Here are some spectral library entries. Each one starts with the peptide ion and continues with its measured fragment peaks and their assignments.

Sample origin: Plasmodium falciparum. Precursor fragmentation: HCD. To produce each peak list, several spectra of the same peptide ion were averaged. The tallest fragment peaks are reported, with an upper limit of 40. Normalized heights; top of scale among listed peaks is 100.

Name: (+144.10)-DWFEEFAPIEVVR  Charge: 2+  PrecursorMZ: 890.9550
> 102.0554;16 imm. E
> 104.0530;13
> 110.0716;20
> 129.1026;15
> 136.0760;100
> 145.1087;17 tag ion
> 159.0921;19 imm. W
> 173.0562;11
> 175.1194;42 y1
> 183.1499;19 int PI-CO
> 188.1512;20
> 211.1447;17 int PI
> 246.0918;12
> 257.1139;24
> 260.1373;64 b1
> 291.2158;48
> 340.1877;23 int PIE
> 343.1623;13
> 373.2565;18 y3
> 388.1539;15
> 418.2214;11 a2
> 439.2575;12 int PIEV
> 446.2179;34 b2
> 565.2929;22 a3
> 593.2868;22 b3
> 672.3344;11
> 712.4382;40 y6
> 722.3278;25 b4
> 783.4752;33 y7
> 851.3721;28 b5
> 914.4962;12
> 930.5446;40 y8
> 998.4382;13 b6
> 1042.5645;12 y9-NH3
> 1059.5868;36 y9
> 1069.4768;11 b7
> 1188.6285;42 y10
> 1335.6949;24 y11
> 1521.7812;19 y12
> 1636.8019;17
Certainty: firm, 99%

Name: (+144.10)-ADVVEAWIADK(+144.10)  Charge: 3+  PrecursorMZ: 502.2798
> 102.0554;7 imm. E
> 110.0717;4
> 129.1027;4
> 130.0655;15
> 132.0812;7
> 136.0762;7
> 145.1085;11 tag ion
> 157.1341;4 int IA-CO
> 159.0921;100 imm. W
> 170.0607;3
> 185.1291;3 int IA
> 187.0872;15
> 215.1402;4
> 216.1462;3 b1
> 228.1829;4
> 230.1298;2 int AW-CO
> 246.1939;4
> 255.1501;3
> 258.1246;5 int AW
> 258.1949;3
> 272.1768;6
> 289.2120;3
> 291.2157;99 y1
> 319.2498;2
> 331.1745;44 b2
> 402.2487;8 a3
> 404.3017;3
> 406.2433;26 y2
> 420.2599;5
> 430.2434;53 b3
> 459.2712;2 y3-H2O
> 475.2768;3
> 477.2809;70 y3
> 529.3126;31 b4
> 590.3657;20 y4
> 658.3558;44 b5
> 729.3932;42 b6
> 786.4151;2
> 871.4840;2
> 915.4744;3 b7
Certainty: firm, 99%

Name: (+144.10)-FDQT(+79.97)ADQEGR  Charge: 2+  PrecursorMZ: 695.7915
> 145.1089;3 tag ion
> 158.0924;2 y1-NH3
> 232.1404;4 y2
> 291.2144;4
> 292.1778;1 b1
> 348.2359;3
> 361.1819;1 y3
> 390.2826;1
> 405.2582;1
> 407.2046;13 b2
> 424.2308;1
> 471.2307;4 y4-H2O
> 472.2121;3 y4-NH3
> 489.2416;17 y4
> 507.2689;2 a3
> 535.2635;7 b3
> 580.2832;1
> 597.3110;6
> 604.2681;4 y5
> 618.3000;11 b4-H3PO4
> 621.5698;1
> 621.8190;3
> 622.0698;2
> 626.3210;1
> 637.7955;6
> 638.2913;8
> 645.8506;2
> 646.2939;3
> 646.3574;3
> 646.8026;100 precursor-H3PO4++
> 655.8074;13
> 675.3058;11 y6
> 689.3361;2 b5-H3PO4
> 758.3426;7 y7-H3PO4
> 804.3654;6 b6-H3PO4
> 868.3893;2
> 869.3762;4
> 886.4007;6 y8-H3PO4
> 1001.4276;4 y9-H3PO4
> 1148.4940;2
Certainty: firm, 99%